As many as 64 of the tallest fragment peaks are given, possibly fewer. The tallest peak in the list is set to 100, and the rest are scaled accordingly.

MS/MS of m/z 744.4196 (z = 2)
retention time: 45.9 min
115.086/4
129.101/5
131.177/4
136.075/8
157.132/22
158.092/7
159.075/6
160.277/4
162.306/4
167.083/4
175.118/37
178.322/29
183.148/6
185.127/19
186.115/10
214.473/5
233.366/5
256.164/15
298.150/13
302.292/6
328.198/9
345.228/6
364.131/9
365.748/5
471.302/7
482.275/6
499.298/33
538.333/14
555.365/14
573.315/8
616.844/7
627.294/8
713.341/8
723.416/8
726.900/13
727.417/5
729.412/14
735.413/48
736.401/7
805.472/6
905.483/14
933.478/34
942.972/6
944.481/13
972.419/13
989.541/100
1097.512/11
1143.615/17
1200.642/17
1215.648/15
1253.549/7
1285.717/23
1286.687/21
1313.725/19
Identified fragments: y1 +R = 175.118, y3 +GL = 345.228, y5 +PL = 555.365, y7 +SY = 805.472, y9 +PS = 989.541, y10++ +R = 573.315, y11++ +S = 616.844, b2 +AI = 185.127, b3 +A = 256.164, b5 +SR = 499.298, b9 = 933.478, b11 +PL = 1143.615, b12 +G = 1200.642, b13 +L = 1313.725, y1-NH3 = 158.092, y3-NH3 = 328.198, y5-NH3 = 538.333, y11-NH3 = 1215.648, y12-H2O = 1285.717, y12-NH3 = 1286.687, b5-NH3 = 482.275, a2 = 157.132, a5 = 471.302, a9 = 905.483, prec-H2O++ = 735.413, int(AS) = 159.075, imm(Y) = 136.075
Plausible peptides:
1. AIASRPSSYPLGLR (prob. 0.99)
Monoisotopic mass: 1486.8256 Da
Mass error: -0.6 ppm
Protein: Methyltransferase domain-containing protein (FGENESH: predicted gene_6.210, A0A0K3CFT1)
Species: Rhodotorula toruloides
Order taken from the database: A1-I2, P6-S7, S8-Y9, P10-L11

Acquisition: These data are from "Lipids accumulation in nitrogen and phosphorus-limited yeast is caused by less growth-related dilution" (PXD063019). The study covers Yarrowia lipolytica and Rhodotorula toruloides. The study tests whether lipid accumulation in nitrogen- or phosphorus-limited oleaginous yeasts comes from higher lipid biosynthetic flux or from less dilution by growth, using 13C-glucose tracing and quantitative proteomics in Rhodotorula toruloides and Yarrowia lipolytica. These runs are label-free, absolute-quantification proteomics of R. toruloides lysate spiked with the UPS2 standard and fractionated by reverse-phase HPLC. Digested with trypsin. Ion dissociation was performed by HCD.